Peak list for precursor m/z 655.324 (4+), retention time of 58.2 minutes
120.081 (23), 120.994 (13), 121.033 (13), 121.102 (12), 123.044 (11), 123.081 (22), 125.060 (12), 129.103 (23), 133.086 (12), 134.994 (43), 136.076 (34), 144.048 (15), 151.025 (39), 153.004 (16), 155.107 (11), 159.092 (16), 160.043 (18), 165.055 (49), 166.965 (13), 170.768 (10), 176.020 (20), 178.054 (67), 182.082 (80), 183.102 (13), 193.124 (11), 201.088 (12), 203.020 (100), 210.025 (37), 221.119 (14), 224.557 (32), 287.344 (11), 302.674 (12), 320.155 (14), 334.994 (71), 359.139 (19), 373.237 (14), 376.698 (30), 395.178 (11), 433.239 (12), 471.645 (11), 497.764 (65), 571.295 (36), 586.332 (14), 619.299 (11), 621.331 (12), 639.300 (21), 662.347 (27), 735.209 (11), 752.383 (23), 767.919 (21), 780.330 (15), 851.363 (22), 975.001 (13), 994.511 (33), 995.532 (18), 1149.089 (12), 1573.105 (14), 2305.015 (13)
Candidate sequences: {"RDHMVLLEFVTAAGITHGMDELY": "90%"}
Mods: none | Formula: C116H180N30O35S2 | Explained intensity: 30% | Bond coverage: 7 of 22 | Species: Aequorea victoria | Measured neutral mass: 2617.267 Da | Specificity: one end was not made by the enzyme
Assigned peaks: Imm-F 120.08 | Imm-Y 136.08 | y1 182.08 | b5²⁺ 320.16 | b6²⁺ 376.70 | b7²⁺ 433.24 | b8²⁺ 497.76 | b9²⁺ 571.30 | b5 639.30 | b11-H2O²⁺ 662.35 | b6 752.38 | b18²⁺ 975.00 | b8 994.51

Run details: The biological material was derived from Homo sapiens. Recorded for this sample: material: conditioned medium; extract: GFP-trap immunoprecipitation after DTBP cross-linking. Proteins were digested with trypsin. Data were collected with HCD fragmentation on Q Exactive HF.